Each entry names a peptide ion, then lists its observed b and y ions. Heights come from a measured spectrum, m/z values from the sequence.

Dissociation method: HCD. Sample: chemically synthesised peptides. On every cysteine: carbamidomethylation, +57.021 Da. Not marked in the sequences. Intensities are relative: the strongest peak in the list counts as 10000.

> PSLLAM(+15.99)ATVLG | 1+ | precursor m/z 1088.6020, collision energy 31
[
482.297  10000 [b(5)]
298.176  8062 [b(3)]
411.260  8062 [b(4)]
629.333  7314 [b(6)]
700.370  7314 [b(7)]
801.417  5522 [b(8)]
900.486  4031 [b(9)]
185.092  2388 [b(2)]
]

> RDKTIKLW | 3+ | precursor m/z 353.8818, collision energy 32
[
400.230  10000 [b(3)]
272.135  8608 [b(2)]
205.097  5444 [y(1)]
446.276  4683 [y(3)]
318.181  3923 [y(2)]
614.362  2913 [b(5)]
251.143  2405 [b(4)^2]
371.732  2152 [b(6)^2]
428.274  1898 [b(7)^2]
501.278  1646 [b(4)]
559.360  1266 [y(4)]
742.457  1140 [b(6)]
]

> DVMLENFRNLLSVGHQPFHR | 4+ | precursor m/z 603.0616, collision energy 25
[
732.381  10000 [y(18)^3]
688.701  3457 [y(17)^3]
651.006  2098 [y(16)^3]
215.103  1975 [b(2)]
346.143  617 [b(3)]
532.773  617 [y(9)^2]
556.299  494 [y(4)]
589.315  494 [y(10)^2]
607.992  370 [y(15)^3]
439.723  123 [y(7)^2]
459.227  123 [b(4)]
569.978  123 [y(14)^3]
684.358  123 [y(5)]
]

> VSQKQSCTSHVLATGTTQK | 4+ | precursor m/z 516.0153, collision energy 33
[
819.457  10000 [y(8)]
706.373  8701 [y(7)]
572.264  7300 [b(10)^2]
654.662  6401 [y(18)^3]
635.336  5400 [y(6)]
534.288  5000 [y(5)]
873.944  4399 [y(16)^2]
745.867  4199 [y(14)^2]
918.525  3501 [y(9)]
809.896  3301 [y(15)^2]
376.219  2800 [y(3)]
187.108  2600 [b(2)]
147.113  2500 [y(1)]
582.965  1899 [y(16)^3]
621.798  1801 [b(11)^2]
275.171  1700 [y(2)]
477.267  1400 [y(4)]
528.296  1300 [y(10)^2]
678.340  1300 [b(12)^2]
702.351  1100 [y(13)^2]
792.894  1100 [b(15)^2]
713.859  800 [b(13)^2]
1006.462  800 [b(9)]
1055.584  500 [y(10)]
381.845  300 [b(10)^3]
414.868  200 [b(11)^3]
]

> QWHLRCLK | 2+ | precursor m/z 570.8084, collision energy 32
[
826.472  10000 [y(6)]
147.113  7881 [y(1)]
413.739  7271 [y(6)^2]
689.413  5151 [y(5)]
497.756  4849 [b(7)^2]
576.329  4243 [y(4)]
506.779  2727 [y(7)^2]
420.228  1515 [y(3)]
441.214  1515 [b(6)^2]
452.204  1515 [b(3)]
260.197  1212 [y(2)]
994.504  1212 [b(7)]
315.145  909 [b(2)]
1012.551  909 [y(7)]
721.389  606 [b(5)]
881.420  606 [b(6)]
]

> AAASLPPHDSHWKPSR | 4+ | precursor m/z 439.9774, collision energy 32
[
672.334  10000 [y(11)^2]
623.807  7202 [y(10)^2]
448.558  6802 [y(11)^3]
143.081  4700 [b(2)]
575.281  4199 [y(9)^2]
359.204  3201 [y(3)]
449.238  2400 [y(7)^2]
416.207  1899 [y(10)^3]
487.299  1500 [y(4)]
897.469  1100 [y(7)]
383.856  900 [y(9)^3]
175.119  800 [y(1)]
1012.496  800 [y(8)]
214.119  600 [b(3)]
506.752  600 [y(8)^2]
515.264  400 [y(13)^3]
1149.555  400 [y(9)]
301.151  300 [b(4)]
337.193  300 [y(5)^2]
810.437  300 [y(6)]
1246.608  300 [y(10)]
405.722  200 [y(6)^2]
728.876  200 [y(12)^2]
262.151  100 [y(2)]
486.253  100 [y(12)^3]
772.392  100 [y(13)^2]
]

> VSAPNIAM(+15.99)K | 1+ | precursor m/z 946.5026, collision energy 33
[
689.365  10000 [y(6)]
365.185  5654 [y(3)]
294.148  3333 [y(2)]
582.325  3188 [b(6)]
469.241  2610 [b(5)]
478.269  2610 [y(4)]
760.402  2174 [y(7)]
653.362  2029 [b(7)]
847.434  870 [y(8)]
147.113  724 [y(1)]
258.145  435 [b(3)]
355.198  435 [b(4)]
592.312  435 [y(5)]
800.397  290 [b(8)]
]

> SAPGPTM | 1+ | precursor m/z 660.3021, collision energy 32
[
502.233  10000 [y(5)]
348.159  4099 [y(3)]
405.180  1600 [y(4)]
251.106  600 [y(2)]
256.129  600 [b(3)]
573.270  200 [y(6)]
]

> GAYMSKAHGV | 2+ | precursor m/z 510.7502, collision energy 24
[
446.721  10000 [y(8)^2]
598.331  6899 [y(6)]
729.371  6401 [y(7)]
423.700  4399 [b(8)^2]
292.129  4199 [b(3)]
452.211  2400 [b(9)^2]
892.435  2300 [y(8)]
365.189  1200 [y(7)^2]
312.167  1100 [y(3)]
482.239  1100 [y(9)^2]
846.393  1100 [b(8)]
175.108  900 [y(2)]
383.204  800 [y(4)]
129.066  700 [b(2)]
423.170  700 [b(4)]
510.202  600 [b(5)]
709.334  600 [b(7)]
]

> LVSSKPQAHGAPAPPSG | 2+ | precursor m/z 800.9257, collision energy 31
[
357.177  10000 [y(4)]
1244.675  3000 [b(13)]
1086.533  1801 [y(12)]
260.124  1500 [y(3)]
1076.585  1300 [b(11)]
538.796  1000 [b(11)^2]
622.841  1000 [b(13)^2]
213.160  900 [b(2)]
525.267  900 [y(6)]
671.367  500 [b(14)^2]
948.526  400 [b(9)]
1388.692  400 [y(15)]
694.849  300 [y(15)^2]
790.384  300 [y(9)]
300.192  200 [b(3)]
428.214  200 [y(5)]
515.319  200 [b(5)]
587.322  200 [b(12)^2]
740.430  200 [b(7)]
811.467  200 [b(8)]
1005.548  200 [b(10)]
1173.637  200 [b(12)]
]

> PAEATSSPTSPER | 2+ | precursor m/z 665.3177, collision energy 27
[
686.347  10000 [y(6)]
860.411  8901 [y(8)]
961.458  7598 [y(9)]
298.140  5601 [b(3)]
773.379  5601 [y(7)]
369.177  5200 [b(4)]
1032.496  5200 [y(10)]
1161.538  4900 [y(11)]
169.097  4800 [b(2)]
470.225  2700 [b(5)]
401.214  2000 [y(3)]
1232.575  2000 [y(12)]
644.289  1700 [b(7)]
557.257  1600 [b(6)]
488.246  800 [y(4)]
175.119  700 [y(1)]
929.421  600 [b(10)]
842.389  500 [b(9)]
581.273  400 [y(11)^2]
589.294  300 [y(5)]
616.791  300 [y(12)^2]
1155.516  300 [b(12)]
]

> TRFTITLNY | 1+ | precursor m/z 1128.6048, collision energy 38
[
258.156  10000 [b(2)]
947.531  4348 [b(8)]
296.124  3914 [y(2)]
833.488  3479 [b(7)]
506.272  3044 [b(4)]
720.404  2610 [b(6)]
1027.557  2610 [y(8)]
405.224  2174 [b(3)]
619.356  2174 [b(5)]
182.081  435 [y(1)]
]

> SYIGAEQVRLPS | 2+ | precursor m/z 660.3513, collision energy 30
[
956.516  10000 [y(9)]
251.103  6299 [b(2)]
203.103  3799 [y(2)]
828.457  2700 [y(7)]
1069.600  2300 [y(10)]
472.288  2200 [y(4)]
699.415  2000 [y(6)]
899.495  1899 [y(8)]
571.356  1700 [y(5)]
535.304  1300 [y(10)^2]
1117.600  1200 [b(10)]
1004.516  900 [b(9)]
364.187  800 [b(3)]
316.187  500 [y(3)]
421.208  500 [b(4)]
492.245  300 [b(5)]
502.762  200 [b(9)^2]
450.251  100 [y(8)^2]
621.288  100 [b(6)]
749.346  100 [b(7)]
848.415  100 [b(8)]
]

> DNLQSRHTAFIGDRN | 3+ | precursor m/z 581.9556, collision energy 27
[
701.353  10000 [y(12)^2]
721.363  9546 [y(6)]
512.252  9092 [b(9)^2]
476.733  8638 [b(8)^2]
461.210  8184 [y(4)]
585.786  7729 [b(10)^2]
230.077  7271 [b(2)]
574.294  7271 [y(5)]
637.323  6362 [y(11)^2]
757.895  5908 [y(13)^2]
792.400  5454 [y(7)]
426.210  3635 [b(7)^2]
642.328  2273 [b(11)^2]
851.412  2273 [b(7)]
133.061  1818 [y(1)]
289.162  1818 [y(2)]
343.161  1818 [b(3)]
893.448  1818 [y(8)]
593.807  1364 [y(10)^2]
714.353  1364 [b(6)]
728.352  1364 [b(13)^2]
361.185  909 [y(6)^2]
447.227  909 [y(8)^2]
515.757  909 [y(9)^2]
287.651  454 [y(5)^2]
404.189  454 [y(3)]
1023.497  454 [b(9)]
]